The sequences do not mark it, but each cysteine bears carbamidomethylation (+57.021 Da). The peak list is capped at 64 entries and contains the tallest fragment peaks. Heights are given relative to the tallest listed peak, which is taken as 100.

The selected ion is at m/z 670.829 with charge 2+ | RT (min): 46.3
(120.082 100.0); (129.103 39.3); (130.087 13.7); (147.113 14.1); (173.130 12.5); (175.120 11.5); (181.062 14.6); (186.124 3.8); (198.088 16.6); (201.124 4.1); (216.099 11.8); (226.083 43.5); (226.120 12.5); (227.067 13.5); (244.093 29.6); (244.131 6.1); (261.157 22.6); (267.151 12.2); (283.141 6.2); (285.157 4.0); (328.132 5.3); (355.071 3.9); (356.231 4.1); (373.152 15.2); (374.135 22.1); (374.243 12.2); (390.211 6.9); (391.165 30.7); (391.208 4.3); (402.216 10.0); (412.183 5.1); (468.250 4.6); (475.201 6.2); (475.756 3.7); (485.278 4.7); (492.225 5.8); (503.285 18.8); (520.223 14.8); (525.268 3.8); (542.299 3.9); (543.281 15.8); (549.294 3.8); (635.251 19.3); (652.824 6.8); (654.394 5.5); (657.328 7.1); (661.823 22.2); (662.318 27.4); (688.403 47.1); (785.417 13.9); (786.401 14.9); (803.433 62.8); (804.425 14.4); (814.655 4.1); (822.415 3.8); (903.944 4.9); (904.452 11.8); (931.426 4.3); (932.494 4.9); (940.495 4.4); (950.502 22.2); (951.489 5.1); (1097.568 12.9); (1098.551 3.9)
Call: QDFFN[Deamidated]GKELNK
Probability correct: 0.99
Explained intensity: 75%; Backbone bonds with an ion: 8 of 10; Residues whose order the peaks leave open: Q1-D2, G6-K7
What each peak is: 147.11 -> y1 +K; 261.16 -> y2 +N; 374.24 -> y3 +L; 503.29 -> y4 +E; 688.40 -> y6 +GK; 803.43 -> y7 +N[Deamidated]; 402.22 -> y7^2+; 950.50 -> y8 +F; 475.76 -> y8^2+; 1097.57 -> y9 +F; 549.29 -> y9^2+; 244.09 -> b2 +QD; 391.17 -> b3 +F; 129.10 -> y1-H2O; 130.09 -> y1-NH3; 244.13 -> y2-NH3; 356.23 -> y3-H2O; 485.28 -> y4-H2O; 785.42 -> y7-H2O; 786.40 -> y7-NH3; 932.49 -> y8-H2O; 226.08 -> b2-H2O; 227.07 -> b2-NH3; 373.15 -> b3-H2O; 374.14 -> b3-NH3; 520.22 -> b4-H2O; 635.25 -> b5-H2O; 475.20 -> b8-H2O^2+; 216.10 -> a2; 661.82 -> precursor-H2O^2+; 662.32 -> precursor-NH3^2+; 186.12 -> int. GK; 120.08 -> imm F

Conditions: Taxon: Homo sapiens. Fragmentation method: HCD.